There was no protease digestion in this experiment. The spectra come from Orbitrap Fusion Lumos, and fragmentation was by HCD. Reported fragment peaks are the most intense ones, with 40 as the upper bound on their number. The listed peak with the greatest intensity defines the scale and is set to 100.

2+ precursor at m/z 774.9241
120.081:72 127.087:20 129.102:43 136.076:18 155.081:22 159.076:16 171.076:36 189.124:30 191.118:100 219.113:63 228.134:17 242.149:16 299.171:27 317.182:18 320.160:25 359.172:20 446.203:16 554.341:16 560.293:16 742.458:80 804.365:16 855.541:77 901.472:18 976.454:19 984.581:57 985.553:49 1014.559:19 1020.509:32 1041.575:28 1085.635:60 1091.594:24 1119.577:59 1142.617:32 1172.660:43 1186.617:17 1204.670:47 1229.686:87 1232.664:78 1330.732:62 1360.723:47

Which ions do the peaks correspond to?
189.124 (y2), 317.182 (y3), 742.458 (y7), 855.541 (y8), 984.581 (y9), 1085.635 (y10), 1172.660 (y11), 1229.686 (y12), 1330.732 (y13), 219.113 (b2), 320.160 (b3), 1020.509 (b10), 1119.577 (b11), 560.293 (b11^2), 1232.664 (b12), 1360.723 (b13), 299.171 (y3-H2O), 359.172 (b4-H2O), 446.203 (b5-H2O), 191.118 (a2), 1204.670 (a12), 159.076 (int. TG), 228.134 (int. QV), 242.149 (int. IQ), 120.081 (immonium F)

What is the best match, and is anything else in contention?
AFTGSTEIGRVIQVA
Confidence: confident, 99%

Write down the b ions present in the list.
b2, b3, b10, b11, b12 and b13.